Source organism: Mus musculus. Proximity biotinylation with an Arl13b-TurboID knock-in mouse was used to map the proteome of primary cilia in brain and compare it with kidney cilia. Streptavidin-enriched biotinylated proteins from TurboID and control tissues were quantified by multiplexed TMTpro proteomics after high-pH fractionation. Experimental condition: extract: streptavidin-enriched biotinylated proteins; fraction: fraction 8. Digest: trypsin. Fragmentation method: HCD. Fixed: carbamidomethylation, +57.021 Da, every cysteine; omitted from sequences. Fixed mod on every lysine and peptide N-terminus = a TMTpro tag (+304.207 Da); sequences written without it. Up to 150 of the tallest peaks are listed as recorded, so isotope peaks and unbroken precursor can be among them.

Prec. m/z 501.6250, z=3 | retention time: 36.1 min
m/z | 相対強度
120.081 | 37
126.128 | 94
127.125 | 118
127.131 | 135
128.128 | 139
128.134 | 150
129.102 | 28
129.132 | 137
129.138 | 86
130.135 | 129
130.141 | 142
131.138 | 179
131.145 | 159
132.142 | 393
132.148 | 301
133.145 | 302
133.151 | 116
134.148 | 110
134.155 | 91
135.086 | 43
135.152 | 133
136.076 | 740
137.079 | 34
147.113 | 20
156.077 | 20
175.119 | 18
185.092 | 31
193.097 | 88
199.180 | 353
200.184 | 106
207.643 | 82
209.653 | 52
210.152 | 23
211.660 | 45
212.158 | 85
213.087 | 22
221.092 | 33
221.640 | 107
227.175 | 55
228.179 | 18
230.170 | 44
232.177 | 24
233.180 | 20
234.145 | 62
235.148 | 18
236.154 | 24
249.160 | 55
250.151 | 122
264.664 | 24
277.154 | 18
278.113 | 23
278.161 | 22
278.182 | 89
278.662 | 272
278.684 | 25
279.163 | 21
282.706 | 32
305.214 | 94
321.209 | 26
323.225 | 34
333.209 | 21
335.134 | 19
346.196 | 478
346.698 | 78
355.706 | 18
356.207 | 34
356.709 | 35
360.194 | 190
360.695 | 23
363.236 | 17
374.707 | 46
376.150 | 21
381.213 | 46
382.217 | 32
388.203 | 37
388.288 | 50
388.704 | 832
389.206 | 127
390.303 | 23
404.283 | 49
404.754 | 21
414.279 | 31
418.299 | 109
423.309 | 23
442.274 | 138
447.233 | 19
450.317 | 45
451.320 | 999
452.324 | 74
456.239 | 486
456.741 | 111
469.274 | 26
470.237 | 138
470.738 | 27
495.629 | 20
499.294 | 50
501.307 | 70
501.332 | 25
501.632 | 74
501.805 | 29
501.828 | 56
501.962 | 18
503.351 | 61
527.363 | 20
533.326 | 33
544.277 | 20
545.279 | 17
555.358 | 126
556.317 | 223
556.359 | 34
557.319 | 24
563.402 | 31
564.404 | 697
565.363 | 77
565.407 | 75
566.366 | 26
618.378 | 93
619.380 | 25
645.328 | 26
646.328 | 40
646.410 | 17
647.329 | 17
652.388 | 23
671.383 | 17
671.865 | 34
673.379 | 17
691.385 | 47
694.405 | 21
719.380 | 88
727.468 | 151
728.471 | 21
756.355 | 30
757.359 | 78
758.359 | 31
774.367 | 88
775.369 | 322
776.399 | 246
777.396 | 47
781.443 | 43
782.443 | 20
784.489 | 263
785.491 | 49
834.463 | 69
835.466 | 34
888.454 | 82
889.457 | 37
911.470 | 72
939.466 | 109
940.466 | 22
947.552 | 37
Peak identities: y1 (451.32), y2 (564.40), y2^2 (282.71), y3 (727.47), y4 (784.49), y5 (947.55), b1 (442.27), b1^2 (221.64), b2 (499.29), b2^2 (250.15), b3 (556.32), b3^2 (278.66), b4 (719.38), b4^2 (360.19), b5 (776.40), b5^2 (388.70), b6 (939.47), b6^2 (470.24), a1 (414.28), a4 (691.39), a6 (911.47), int GY-28 (193.10), int GY (221.09), int YL-28 (249.16), int YL (277.15), int GGY (278.11), int GGYG (335.13), Y immonium (136.08), cleaved tag (305.21), reporter ion (126.13), reporter ion (127.13), reporter ion (127.13), reporter ion (128.13), reporter ion (128.13), reporter ion (129.13), reporter ion (129.14), reporter ion (130.14), reporter ion (130.14), reporter ion (131.14), reporter ion (131.15), reporter ion (132.14), reporter ion (132.15), reporter ion (133.15), reporter ion (133.15), reporter ion (134.15), reporter ion (134.16), reporter ion (135.15), Y immonium M+1 (137.08), b3^2 M+1 (279.16), b4^2 M+1 (360.70), b5^2 M+1 (389.21), y1 M+1 (452.32), b6^2 M+1 (470.74), b3 M+1 (557.32), y2 M+1 (565.41), y3 M+1 (728.47), b5 M+1 (777.40), y4 M+1 (785.49), b6 M+1 (940.47)
Possible sequences: {"HGGYGYLK": "99%"}
Modified residues: only the fixed ones | Elemental formula: C58[13C]14H109N13[15N]4O17 | Calculated monoisotopic mass: 1501.8538 Da | Precursor error: -0.4 ppm | Intensity explained: 64% | Bonds covered: 7 of 7 | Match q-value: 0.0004 | Protein match: Isobutyryl-CoA dehydrogenase, mitochondrial (Acad8, Q9D7B6) | Protein positions: 371-378 | Precursor neutral mass: 1501.853 Da | Specificity: one end was not made by the enzyme | Residues the ladder does not order: none